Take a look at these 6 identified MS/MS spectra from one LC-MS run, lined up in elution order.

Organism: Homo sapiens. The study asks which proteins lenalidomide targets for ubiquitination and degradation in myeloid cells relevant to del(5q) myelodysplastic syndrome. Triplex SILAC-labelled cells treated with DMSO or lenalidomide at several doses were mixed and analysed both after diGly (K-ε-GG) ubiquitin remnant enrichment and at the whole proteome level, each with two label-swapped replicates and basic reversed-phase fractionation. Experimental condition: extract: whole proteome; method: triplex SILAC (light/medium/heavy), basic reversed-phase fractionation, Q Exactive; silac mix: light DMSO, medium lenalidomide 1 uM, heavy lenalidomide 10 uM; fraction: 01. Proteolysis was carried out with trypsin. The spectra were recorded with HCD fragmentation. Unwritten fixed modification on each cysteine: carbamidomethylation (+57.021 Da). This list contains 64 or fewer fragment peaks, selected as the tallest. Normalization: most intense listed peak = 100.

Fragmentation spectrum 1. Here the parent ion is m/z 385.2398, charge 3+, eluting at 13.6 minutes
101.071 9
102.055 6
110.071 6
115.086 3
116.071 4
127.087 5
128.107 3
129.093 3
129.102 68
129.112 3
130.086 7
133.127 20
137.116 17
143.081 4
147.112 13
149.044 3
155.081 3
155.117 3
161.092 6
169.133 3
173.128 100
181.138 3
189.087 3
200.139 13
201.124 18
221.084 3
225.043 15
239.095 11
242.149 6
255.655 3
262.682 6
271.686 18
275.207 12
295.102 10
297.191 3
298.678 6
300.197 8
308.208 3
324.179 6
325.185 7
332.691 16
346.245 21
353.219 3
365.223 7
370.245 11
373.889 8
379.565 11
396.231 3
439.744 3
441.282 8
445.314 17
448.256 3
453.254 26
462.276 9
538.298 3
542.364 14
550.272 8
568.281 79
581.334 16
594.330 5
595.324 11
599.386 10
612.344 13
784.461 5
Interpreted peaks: 101.071 (imm Q), 129.102 (y1-H2O+), 130.086 (y1-NH3+), 147.112 (y1+), 271.686 (y5++), 275.207 (y2+), 300.197 (y6++), 325.185 (internal GPVA), 346.245 (y3+), 353.219 (b3-NH3+), 370.245 (b3+), 379.565 (precursor-NH3+++), 441.282 (b4+), 445.314 (y4+), 448.256 (y9-NH3++), 538.298 (b5-NH3+), 542.364 (y5+), 594.330 (b6-H2O+), 595.324 (b6-NH3+), 599.386 (y6+), 612.344 (b6+), 784.461 (y8+)
Putative peptide: KLQANGPVAKK (firm, 99%)

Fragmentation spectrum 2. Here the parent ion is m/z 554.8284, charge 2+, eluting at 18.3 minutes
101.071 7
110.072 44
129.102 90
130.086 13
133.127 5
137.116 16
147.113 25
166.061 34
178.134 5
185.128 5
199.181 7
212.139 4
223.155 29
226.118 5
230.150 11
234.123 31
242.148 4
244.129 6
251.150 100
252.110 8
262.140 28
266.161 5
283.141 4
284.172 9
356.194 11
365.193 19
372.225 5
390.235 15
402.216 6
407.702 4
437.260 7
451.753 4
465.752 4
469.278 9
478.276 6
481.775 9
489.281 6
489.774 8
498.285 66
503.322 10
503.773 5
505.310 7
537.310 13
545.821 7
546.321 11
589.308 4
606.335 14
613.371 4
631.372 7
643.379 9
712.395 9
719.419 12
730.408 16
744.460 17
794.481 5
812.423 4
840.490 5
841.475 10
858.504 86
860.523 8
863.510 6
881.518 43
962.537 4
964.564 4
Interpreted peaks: 101.071 (imm Q), 110.072 (imm H), 129.102 (y1-H2O+), 130.086 (y1-NH3+), 147.113 (y1+), 223.155 (a2+), 242.148 (internal LQ), 244.129 (y2-H2O+), 251.150 (b2+), 252.110 (internal HN), 262.140 (y2+), 356.194 (internal NLQ), 365.193 (b3+), 372.225 (y3-H2O+), 390.235 (y3+), 469.278 (internal NLQI), 478.276 (b4+), 481.775 (b8++), 489.281 (y8-H2O++), 489.774 (y8-NH3++), 498.285 (y8++), 503.322 (y4+), 545.821 (precursor-H2O++), 589.308 (b5-NH3+), 606.335 (b5+), 613.371 (y5-H2O+), 631.372 (y5+), 719.419 (b6+), 744.460 (y6+), 840.490 (y7-H2O+), 841.475 (y7-NH3+), 858.504 (y7+), 962.537 (b8+)
Putative peptide: LHNLQIKDK (firm, 99%)

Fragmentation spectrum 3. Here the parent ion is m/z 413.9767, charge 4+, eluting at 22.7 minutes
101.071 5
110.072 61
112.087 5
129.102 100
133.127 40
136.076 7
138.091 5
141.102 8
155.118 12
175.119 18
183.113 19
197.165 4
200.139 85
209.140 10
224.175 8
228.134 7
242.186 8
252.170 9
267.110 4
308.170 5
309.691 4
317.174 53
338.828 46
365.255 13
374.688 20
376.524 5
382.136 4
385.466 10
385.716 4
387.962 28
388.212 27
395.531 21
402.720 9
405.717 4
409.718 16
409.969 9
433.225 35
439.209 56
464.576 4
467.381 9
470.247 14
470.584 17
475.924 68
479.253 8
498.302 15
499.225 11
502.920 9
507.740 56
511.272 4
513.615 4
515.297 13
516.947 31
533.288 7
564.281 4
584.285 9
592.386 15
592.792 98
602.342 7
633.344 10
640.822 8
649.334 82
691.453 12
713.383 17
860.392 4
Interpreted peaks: 110.072 (imm H), 112.087 (imm R-NH3), 175.119 (y1+), 200.139 (a2+), 228.134 (b2+), 242.186 (internal LK), 267.110 (internal HE), 308.170 (y5-H2O++), 317.174 (y5++), 338.828 (y8+++), 374.688 (y6++), 376.524 (y9+++), 382.136 (internal HED), 385.466 (y13++++), 385.716 (y13++++ isotope), 395.531 (y10+++), 409.718 (precursor-NH3++++), 409.969 (precursor-NH3++++ isotope), 433.225 (y11+++), 439.209 (y7++), 475.924 (y12+++), 499.225 (y8-NH3++), 507.740 (y8++), 513.615 (y13+++), 564.281 (y9++), 592.792 (y10++), 633.344 (y5+), 640.822 (y11-NH3++), 649.334 (y11++), 713.383 (y12++), 860.392 (y7-NH3+)
Putative peptide: NLKLGIHEDSTNRR (good, 90%)

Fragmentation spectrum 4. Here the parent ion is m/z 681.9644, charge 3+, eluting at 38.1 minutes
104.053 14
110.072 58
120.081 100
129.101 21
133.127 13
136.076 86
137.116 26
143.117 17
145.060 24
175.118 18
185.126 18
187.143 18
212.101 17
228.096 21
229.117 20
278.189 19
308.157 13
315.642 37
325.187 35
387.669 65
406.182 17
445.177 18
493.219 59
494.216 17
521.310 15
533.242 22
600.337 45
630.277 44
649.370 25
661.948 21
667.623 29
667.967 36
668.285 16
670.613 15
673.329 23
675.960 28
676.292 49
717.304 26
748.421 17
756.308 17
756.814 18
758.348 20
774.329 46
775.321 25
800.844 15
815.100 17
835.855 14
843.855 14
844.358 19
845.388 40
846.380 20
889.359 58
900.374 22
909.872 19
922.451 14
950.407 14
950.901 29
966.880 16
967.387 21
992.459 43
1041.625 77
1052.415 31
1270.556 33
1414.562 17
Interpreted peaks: 104.053 (imm M), 110.072 (imm H), 120.081 (imm F), 136.076 (imm Y), 145.060 (b1+), 175.118 (y1+), 228.096 (b2-H2O+), 315.642 (y5++), 387.669 (y7++), 406.182 (y3+), 445.177 (y8++), 493.219 (y4+), 533.242 (b4+), 630.277 (y5+), 675.960 (precursor-H2O+++), 676.292 (precursor-NH3+++), 717.304 (y6+), 756.308 (y13++), 756.814 (y13++ isotope), 758.348 (b6+), 774.329 (y7+), 845.388 (b7+), 889.359 (y8+), 950.407 (y16++), 950.901 (y16++ isotope), 992.459 (b8+), 1052.415 (y9+), 1270.556 (b10+), 1414.562 (y12+)
Putative peptide: (+43.01)-TTMRPQSFYDGSHSCAR (firm, 99%)

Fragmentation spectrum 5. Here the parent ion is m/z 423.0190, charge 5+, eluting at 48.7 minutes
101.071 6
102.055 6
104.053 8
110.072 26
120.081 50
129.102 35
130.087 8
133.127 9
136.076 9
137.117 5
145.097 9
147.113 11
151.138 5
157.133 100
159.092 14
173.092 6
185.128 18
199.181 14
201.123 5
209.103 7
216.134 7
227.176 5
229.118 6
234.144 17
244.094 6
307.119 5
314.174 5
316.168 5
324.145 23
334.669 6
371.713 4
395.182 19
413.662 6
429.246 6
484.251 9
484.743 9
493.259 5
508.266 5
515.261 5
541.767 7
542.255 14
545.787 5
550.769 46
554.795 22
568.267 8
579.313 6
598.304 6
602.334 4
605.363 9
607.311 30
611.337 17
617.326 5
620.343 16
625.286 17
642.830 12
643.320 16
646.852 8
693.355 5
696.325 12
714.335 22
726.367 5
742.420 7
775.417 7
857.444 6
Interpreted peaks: 101.071 (imm Q), 110.072 (imm H), 120.081 (imm F), 129.102 (y1-H2O+), 130.087 (y1-NH3+), 145.097 (internal TA-CO), 147.113 (y1+), 157.133 (a2+), 159.092 (imm W), 173.092 (internal TA), 185.128 (b2+), 201.123 (internal LD-CO), 209.103 (internal HA), 216.134 (y2-H2O+), 229.118 (internal LD), 234.144 (y2+), 244.094 (internal DQ), 324.145 (internal WH), 371.713 (y7++), 395.182 (internal WHA), 484.251 (y9-H2O++), 484.743 (y9-NH3++), 493.259 (y9++), 508.266 (b4+), 541.767 (y10-H2O++), 542.255 (y10-NH3++), 550.769 (y10++), 598.304 (y11-H2O++), 605.363 (y6+), 607.311 (y11++), 642.830 (y12++), 693.355 (y13++), 726.367 (b6+), 742.420 (y7+), 857.444 (y8+)
Putative peptide: AIWHAFTALDQDHSGKVSK (firm, 99%)

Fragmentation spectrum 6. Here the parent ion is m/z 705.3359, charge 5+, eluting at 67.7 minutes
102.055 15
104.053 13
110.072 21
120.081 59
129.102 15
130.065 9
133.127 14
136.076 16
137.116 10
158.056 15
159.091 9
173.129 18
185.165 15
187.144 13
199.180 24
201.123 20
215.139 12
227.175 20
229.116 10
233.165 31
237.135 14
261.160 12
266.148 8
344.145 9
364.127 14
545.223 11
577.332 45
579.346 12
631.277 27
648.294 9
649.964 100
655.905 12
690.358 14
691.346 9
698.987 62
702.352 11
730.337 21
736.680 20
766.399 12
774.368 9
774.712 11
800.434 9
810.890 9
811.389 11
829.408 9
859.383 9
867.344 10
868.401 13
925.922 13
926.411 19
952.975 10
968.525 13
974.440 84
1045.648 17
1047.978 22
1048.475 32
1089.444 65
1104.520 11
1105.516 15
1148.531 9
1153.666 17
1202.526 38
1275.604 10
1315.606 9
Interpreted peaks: 102.055 (imm E), 120.081 (imm F), 199.180 (internal LI-CO), 201.123 (internal VE-CO), 227.175 (internal LI), 229.116 (internal VE), 233.165 (internal IF-CO), 261.160 (internal IF), 344.145 (y6-NH3++), 545.223 (b10++), 631.277 (b6+), 649.964 (y16+++), 698.987 (y17+++), 702.352 (a7+), 730.337 (b7+), 736.680 (y18+++), 774.368 (y19+++), 810.890 (y13++), 811.389 (y13++ isotope), 859.383 (b8+), 868.401 (y14++), 925.922 (y15++), 974.440 (y16++), 1047.978 (y17++), 1048.475 (y17++ isotope), 1089.444 (b10+), 1104.520 (y18++), 1202.526 (b11+), 1315.606 (b12+)
Putative peptide: DRTSGNVEDDLIIFPDDCEFKRVPQCPSGR (good, 90%)